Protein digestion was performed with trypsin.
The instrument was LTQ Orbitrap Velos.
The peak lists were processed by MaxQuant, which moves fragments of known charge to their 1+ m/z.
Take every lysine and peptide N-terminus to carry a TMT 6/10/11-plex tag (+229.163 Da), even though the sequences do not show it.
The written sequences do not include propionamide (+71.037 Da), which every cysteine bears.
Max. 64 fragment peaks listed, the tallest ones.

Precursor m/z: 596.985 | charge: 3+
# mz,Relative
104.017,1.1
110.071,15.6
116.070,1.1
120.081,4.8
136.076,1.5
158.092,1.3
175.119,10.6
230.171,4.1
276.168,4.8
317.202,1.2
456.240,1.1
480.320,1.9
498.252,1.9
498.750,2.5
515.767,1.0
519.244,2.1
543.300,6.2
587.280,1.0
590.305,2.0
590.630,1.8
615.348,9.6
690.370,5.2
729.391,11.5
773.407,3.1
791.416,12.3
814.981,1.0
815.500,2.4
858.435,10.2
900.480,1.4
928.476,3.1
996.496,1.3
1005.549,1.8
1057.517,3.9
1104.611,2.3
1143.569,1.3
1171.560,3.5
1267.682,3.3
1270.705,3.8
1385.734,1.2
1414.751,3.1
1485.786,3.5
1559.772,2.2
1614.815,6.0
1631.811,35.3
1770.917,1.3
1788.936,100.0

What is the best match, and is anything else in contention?
CDKEVYFAER, confident

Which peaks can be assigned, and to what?
120.081 [imm F] | 136.076 [imm Y] | 158.092 [y1-NH3] | 175.119 [y1] | 230.171 [whole tag] | 519.244 [b2] | 1005.549 [b4] | 1104.611 [b5] | 1267.682 [b6] | 1270.705 [y8] | 1385.734 [y9] | 1414.751 [b7] | 1485.786 [b8] | 1788.936 [precursor]

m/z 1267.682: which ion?
Peak at m/z 1267.682, assigned b6: the first 6 residues (CDKEVY), charge 1+.

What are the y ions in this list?
y1, y8 and y9.

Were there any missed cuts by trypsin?
Uncut after K3; total 1.

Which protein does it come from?
Cysteine-rich protein 1 (Crip1, P63254), residues 7 to 16.